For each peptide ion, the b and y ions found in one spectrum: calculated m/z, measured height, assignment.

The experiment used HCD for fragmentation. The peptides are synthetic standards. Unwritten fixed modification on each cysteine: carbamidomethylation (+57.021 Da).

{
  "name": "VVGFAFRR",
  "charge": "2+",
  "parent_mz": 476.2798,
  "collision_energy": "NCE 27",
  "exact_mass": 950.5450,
  "mz": [175.12, 199.14, 256.17, 331.22, 348.70, 377.21, 403.23, 426.75, 474.27, 478.29, 549.33, 753.42, 777.44, 852.48],
  "intensity": [85, 74, 26, 6, 10, 59, 4, 74, 4, 10, 24, 100, 55, 10],
  "label": ["y1", "b2", "b3", "y2", "y5^2+", "y6^2+", "b4", "y7^2+", "b5", "y3", "y4", "y6", "b7", "y7"]
}

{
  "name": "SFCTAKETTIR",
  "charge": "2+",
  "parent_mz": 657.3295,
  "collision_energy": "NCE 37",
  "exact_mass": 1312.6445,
  "mz": [175.12, 235.11, 288.20, 374.22, 389.25, 395.14, 409.74, 460.26, 490.30, 496.19, 540.28, 567.22, 570.27, 613.81, 619.34, 747.44, 818.47, 824.36, 919.52, 925.41, 1026.46, 1079.55],
  "intensity": [42, 43, 7, 8, 9, 18, 6, 12, 52, 2, 54, 1, 1, 13, 75, 86, 100, 2, 99, 1, 2, 84],
  "label": ["y1", "b2", "y2", "y6^2+", "y3", "b3", "y7^2+", "y8^2+", "y4", "b4", "y9^2+", "b5", "b10^2+", "y10^2+", "y5", "y6", "y7", "b7", "y8", "b8", "b9", "y9"]
}

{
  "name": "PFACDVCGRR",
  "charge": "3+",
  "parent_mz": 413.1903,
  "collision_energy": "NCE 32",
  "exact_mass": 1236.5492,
  "mz": [175.12, 194.62, 245.13, 274.64, 316.17, 324.17, 381.69, 388.24, 461.70, 497.22, 548.27, 570.76, 591.22, 647.34, 762.37, 922.40],
  "intensity": [27, 1, 12, 4, 4, 61, 7, 3, 19, 86, 5, 100, 2, 3, 2, 2],
  "label": ["y1", "y3^2+", "b2", "y4^2+", "b3", "y5^2+", "y6^2+", "y3", "y7^2+", "y8^2+", "y4", "y9^2+", "b5", "y5", "y6", "y7"]
}

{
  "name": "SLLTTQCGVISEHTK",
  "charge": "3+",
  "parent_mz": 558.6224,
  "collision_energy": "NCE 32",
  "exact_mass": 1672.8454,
  "mz": [147.11, 201.12, 248.16, 301.15, 314.21, 357.69, 385.22, 415.26, 435.74, 514.26, 515.75, 579.78, 601.29, 630.31, 680.83, 714.38, 737.37, 813.45, 861.41, 870.47, 960.48, 1030.50, 1158.56, 1259.60],
  "intensity": [10, 100, 16, 4, 13, 8, 24, 5, 2, 13, 8, 17, 80, 33, 38, 82, 36, 14, 1, 51, 1, 63, 10, 9],
  "label": ["y1", "b2", "y2", "y5^2+", "b3", "y6^2+", "y3", "b4", "y8^2+", "y4", "y9^2+", "y10^2+", "y5", "y11^2+", "y12^2+", "y6", "y13^2+", "y7", "b8", "y8", "b9", "y9", "y10", "y11"]
}

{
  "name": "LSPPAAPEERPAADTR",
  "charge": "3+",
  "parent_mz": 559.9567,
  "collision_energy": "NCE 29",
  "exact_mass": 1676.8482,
  "mz": [175.12, 201.12, 276.17, 315.66, 393.71, 458.24, 571.28, 606.80, 630.32, 642.32, 690.85, 739.37, 782.89],
  "intensity": [1, 7, 78, 1, 1, 13, 14, 12, 4, 21, 100, 37, 4],
  "label": ["y1", "b2", "y2", "y6^2+", "y7^2+", "y8^2+", "y10^2+", "y11^2+", "y6", "y12^2+", "y13^2+", "y14^2+", "y15^2+"]
}

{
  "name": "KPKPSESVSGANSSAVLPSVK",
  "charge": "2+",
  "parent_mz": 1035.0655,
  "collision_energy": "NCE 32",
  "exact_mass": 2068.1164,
  "mz": [147.11, 226.15, 246.18, 354.25, 430.27, 543.35, 714.36, 763.89, 820.44, 853.48, 922.49, 971.02, 1001.56, 1129.62, 1427.71, 1526.78, 1639.86, 1715.88],
  "intensity": [5, 29, 6, 15, 100, 19, 10, 14, 11, 6, 15, 5, 6, 5, 5, 14, 23, 13],
  "label": ["y1", "b2", "y2", "b3", "y4", "y5", "b15^2+", "b16^2+", "b17^2+", "b8", "y19^2+", "y20^2+", "y10", "y12", "b15", "b16", "b17", "y18"]
}

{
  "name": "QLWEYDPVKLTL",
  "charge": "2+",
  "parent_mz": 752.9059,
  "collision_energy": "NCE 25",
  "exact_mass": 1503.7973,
  "mz": [132.10, 233.15, 242.15, 346.23, 428.23, 474.33, 557.27, 632.33, 636.83, 670.45, 687.36, 720.34, 785.48, 835.36, 948.54, 1031.48, 1077.58, 1159.58, 1263.66, 1272.66, 1373.71, 1376.75],
  "intensity": [14, 52, 52, 12, 24, 32, 25, 16, 33, 78, 44, 8, 42, 24, 52, 29, 49, 15, 100, 30, 4, 4],
  "label": ["y1", "y2", "b2", "y3", "b3", "y4", "b4", "y10^2+", "b10^2+", "y6", "b11^2+", "b5", "y7", "b6", "y8", "b8", "y9", "b9", "y10", "b10", "b11", "y11"]
}

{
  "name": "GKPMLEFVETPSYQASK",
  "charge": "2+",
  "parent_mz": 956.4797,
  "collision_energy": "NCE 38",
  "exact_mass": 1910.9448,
  "mz": [147.11, 186.12, 234.14, 283.18, 305.18, 414.22, 433.24, 527.30, 596.30, 656.34, 683.34, 693.33, 780.39, 803.41, 881.44, 902.48, 1010.48, 1031.52, 1109.55, 1132.57, 1256.62, 1385.66, 1498.74],
  "intensity": [11, 21, 26, 6, 27, 4, 23, 5, 20, 3, 10, 1, 100, 4, 32, 4, 26, 4, 21, 5, 16, 9, 6],
  "label": ["y1", "b2", "y2", "b3", "y3", "b4", "y4", "b5", "y5", "b6", "y6", "y12^2+", "y7", "b7", "y8", "b8", "y9", "b9", "y10", "b10", "y11", "y12", "y13"]
}

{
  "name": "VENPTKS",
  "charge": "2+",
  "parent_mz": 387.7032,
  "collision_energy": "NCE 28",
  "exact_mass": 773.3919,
  "mz": [106.05, 216.63, 229.12, 234.14, 335.19, 343.16, 432.25, 546.29, 669.36, 675.33],
  "intensity": [4, 7, 87, 61, 19, 9, 100, 54, 4, 29],
  "label": ["y1", "y4^2+", "b2", "y2", "y3", "b3", "y4", "y5", "b6", "y6"]
}

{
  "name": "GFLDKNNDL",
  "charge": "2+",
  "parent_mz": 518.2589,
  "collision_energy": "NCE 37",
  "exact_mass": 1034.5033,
  "mz": [132.10, 205.10, 247.13, 318.18, 475.21, 603.31, 675.35, 718.34, 831.42],
  "intensity": [100, 72, 16, 7, 8, 34, 13, 39, 22],
  "label": ["y1", "b2", "y2", "b3", "y4", "y5", "b6", "y6", "y7"]
}

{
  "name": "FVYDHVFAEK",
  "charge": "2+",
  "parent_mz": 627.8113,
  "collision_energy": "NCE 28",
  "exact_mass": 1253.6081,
  "mz": [147.11, 247.14, 276.16, 347.19, 365.70, 410.21, 423.21, 494.26, 504.74, 525.23, 554.28, 593.33, 662.29, 730.39, 761.36, 845.42, 908.43, 979.47, 1008.48, 1107.55, 1108.51],
  "intensity": [11, 31, 5, 7, 7, 2, 4, 17, 54, 2, 22, 9, 13, 22, 9, 25, 7, 8, 100, 7, 12],
  "label": ["y1", "b2", "y2", "y3", "y6^2+", "b3", "y7^2+", "y4", "y8^2+", "b4", "y9^2+", "y5", "b5", "y6", "b6", "y7", "b7", "b8", "y8", "y9", "b9"]
}